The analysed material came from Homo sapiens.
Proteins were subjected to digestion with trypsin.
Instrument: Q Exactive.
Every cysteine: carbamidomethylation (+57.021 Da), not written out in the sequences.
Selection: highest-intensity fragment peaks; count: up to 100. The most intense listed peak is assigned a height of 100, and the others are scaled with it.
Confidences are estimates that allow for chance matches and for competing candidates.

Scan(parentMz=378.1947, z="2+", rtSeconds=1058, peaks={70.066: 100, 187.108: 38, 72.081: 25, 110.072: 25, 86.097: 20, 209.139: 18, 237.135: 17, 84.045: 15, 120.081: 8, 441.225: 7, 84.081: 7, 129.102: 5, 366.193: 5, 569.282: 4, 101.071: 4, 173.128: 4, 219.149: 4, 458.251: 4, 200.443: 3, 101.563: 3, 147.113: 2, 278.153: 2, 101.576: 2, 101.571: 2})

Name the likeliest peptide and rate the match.
HVFGQPA (high, 85%)

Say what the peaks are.
70.066 = immonium P; 72.081 = immonium V; 84.045 = immonium Q-17; 101.071 = immonium Q; 110.072 = immonium H; 120.081 = immonium F; 187.108 = y2; 209.139 = a2; 237.135 = b2; 366.193 = b3-18; 441.225 = b4; 569.282 = b5

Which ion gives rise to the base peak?
m/z 70.066, ion immonium P, the immonium ion of proline.

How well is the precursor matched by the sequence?
From the calculated m/z, 378.1954, an error of -1.8 ppm follows.

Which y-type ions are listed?
y2.